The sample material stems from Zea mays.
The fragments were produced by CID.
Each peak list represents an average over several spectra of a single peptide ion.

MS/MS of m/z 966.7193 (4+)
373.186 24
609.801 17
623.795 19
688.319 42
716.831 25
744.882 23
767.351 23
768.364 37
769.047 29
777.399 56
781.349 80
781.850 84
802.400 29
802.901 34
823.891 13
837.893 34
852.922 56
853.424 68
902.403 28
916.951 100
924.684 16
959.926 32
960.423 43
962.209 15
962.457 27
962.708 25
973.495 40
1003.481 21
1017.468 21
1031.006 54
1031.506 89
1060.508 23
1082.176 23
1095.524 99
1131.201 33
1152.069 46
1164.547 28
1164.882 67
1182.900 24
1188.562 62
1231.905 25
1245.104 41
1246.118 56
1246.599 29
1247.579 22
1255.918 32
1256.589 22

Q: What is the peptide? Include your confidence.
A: VAMATFRPEGWEGEIEDLQTDIFVMNVERPPMR [99%]

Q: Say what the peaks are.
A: 744.88 [y12^2] | 802.40 [y13^2] | 852.92 [y14^2] | 916.95 [y15^2] | 973.50 [y16^2] | 1031.01 [y17^2] | 1095.52 [y18^2] | 1152.07 [y19^2] | 1164.55 [y29^3] | 1231.91 [y31^3] | 373.19 [b4] | 777.40 [b7] | 1003.48 [b9] | 1060.51 [b10] | 1246.60 [b11] | 623.80 [b11^2] | 688.32 [b12^2] | 716.83 [b13^2] | 781.35 [b14^2] | 837.89 [b15^2] | 902.40 [b16^2] | 959.93 [b17^2] | 962.21 [parent-H2O^4] | 962.46 [parent-NH3^4] | 781.85 [b14^2 M+1] | 802.90 [y13^2 M+1] | 853.42 [y14^2 M+1] | 960.42 [b17^2 M+1] | 962.71 [parent-NH3^4 M+1] | 1031.51 [y17^2 M+1] | 1164.88 [y29^3 M+1]

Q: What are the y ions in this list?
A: y12, y13, y14, y15, y16, y17, y18, y19, y29 and y31.